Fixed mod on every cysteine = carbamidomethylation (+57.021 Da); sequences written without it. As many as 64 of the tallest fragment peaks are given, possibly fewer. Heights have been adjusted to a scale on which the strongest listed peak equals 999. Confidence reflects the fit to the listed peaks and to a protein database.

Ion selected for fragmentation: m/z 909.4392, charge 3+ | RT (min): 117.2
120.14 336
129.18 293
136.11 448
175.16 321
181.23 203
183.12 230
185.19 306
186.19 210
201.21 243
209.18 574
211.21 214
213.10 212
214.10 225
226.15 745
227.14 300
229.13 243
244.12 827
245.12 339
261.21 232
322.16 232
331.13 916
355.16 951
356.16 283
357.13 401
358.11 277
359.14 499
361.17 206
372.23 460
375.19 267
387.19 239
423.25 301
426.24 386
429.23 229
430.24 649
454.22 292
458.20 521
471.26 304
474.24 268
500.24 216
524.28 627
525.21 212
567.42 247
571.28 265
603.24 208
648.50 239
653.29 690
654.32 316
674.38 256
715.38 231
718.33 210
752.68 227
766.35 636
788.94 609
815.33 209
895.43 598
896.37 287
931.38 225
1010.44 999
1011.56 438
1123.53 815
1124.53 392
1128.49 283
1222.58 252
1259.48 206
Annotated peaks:
  175.16 y1
  322.16 y2
  423.25 y3
  524.28 y4
  653.29 y5
  766.35 y6
  895.43 y7
  1010.44 y8
  1123.53 y9
  1222.58 y10
  788.94 y13++
  1128.49 y19++
  1259.48 y21++
  209.18 b2
  372.23 b3
  471.26 b4
  715.38 b6
  752.68 b13++
  120.14 immonium F
  136.11 immonium Y
  525.21 y4 iso1
  654.32 y5 iso1
  896.37 y7 iso1
  1011.56 y8 iso1
  1124.53 y9 iso1
Assignment: AHYVLMNVEAPQEVIDELETTFR with a sodium ion in place of a proton (+21.982 Da); the site is not settled (probable, 90%)

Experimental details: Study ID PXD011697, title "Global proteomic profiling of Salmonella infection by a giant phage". Experimental condition: organism: Salmonella enterica serovar Typhimurium; material: cells; medium: M9CA medium with glucose. Enzymatic digestion was performed using trypsin. The measurements were made on Orbitrap Fusion Lumos. Expect fragment mass errors of up to 0.5 m/z.